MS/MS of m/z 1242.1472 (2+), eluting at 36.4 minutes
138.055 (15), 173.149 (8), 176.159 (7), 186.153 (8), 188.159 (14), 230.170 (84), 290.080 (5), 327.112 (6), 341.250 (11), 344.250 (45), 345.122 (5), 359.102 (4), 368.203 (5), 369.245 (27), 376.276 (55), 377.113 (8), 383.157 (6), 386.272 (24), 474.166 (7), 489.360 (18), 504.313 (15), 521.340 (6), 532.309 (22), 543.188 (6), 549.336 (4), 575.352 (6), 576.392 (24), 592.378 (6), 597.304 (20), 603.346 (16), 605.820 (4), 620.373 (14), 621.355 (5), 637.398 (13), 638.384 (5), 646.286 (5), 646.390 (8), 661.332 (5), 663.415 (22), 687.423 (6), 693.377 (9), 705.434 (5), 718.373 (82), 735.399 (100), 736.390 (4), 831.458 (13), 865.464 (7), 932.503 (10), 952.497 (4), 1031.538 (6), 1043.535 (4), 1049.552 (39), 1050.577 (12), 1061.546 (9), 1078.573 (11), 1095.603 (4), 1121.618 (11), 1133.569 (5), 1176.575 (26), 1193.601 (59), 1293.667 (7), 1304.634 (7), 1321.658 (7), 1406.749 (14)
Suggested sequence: [TMT6plex]-RYADLTEDQLPSC[Carbamidomethyl]ESLK[TMT6plex] (confidence 99%)
Chemical formula: C101[13C]8H177N25[15N]2O36S
Theoretical neutral mass: 2482.2779 Da
Precursor mass error: +0.8 ppm
Order taken from the database: L5-E7
Matched peaks:
mz,ion
230.17,cleaved tag
290.08,internal-C[Carbamidomethyl]E
327.11,internal-PSC[Carbamidomethyl]-H2O
345.12,internal-PSC[Carbamidomethyl]
359.10,internal-SC[Carbamidomethyl]E-H2O
376.28,y1
377.11,internal-SC[Carbamidomethyl]E
386.27,b1
474.17,internal-PSC[Carbamidomethyl]E
489.36,y2
521.34,a2
532.31,b2-NH3
549.34,b2
576.39,y3
592.38,a3
597.30,b8++
603.35,b3-NH3
620.37,b3
661.33,b9++
687.42,y4-H2O
705.43,y4
718.37,b4-NH3
735.40,b4
831.46,b5-NH3
865.46,y5
932.50,b6-NH3
952.50,y6
1031.54,y7-H2O
1049.55,y7
1050.58,a7
1061.55,b7-NH3
1078.57,b7
1176.58,b8-NH3
1193.60,b8
1293.67,a9
1304.63,b9-NH3
1321.66,b9

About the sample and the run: Taxonomy: Rattus norvegicus. Sample details: material: whole brain. The sample was digested using trypsin. The measurements used Orbitrap Fusion as the mass spectrometer and HCD for fragmentation.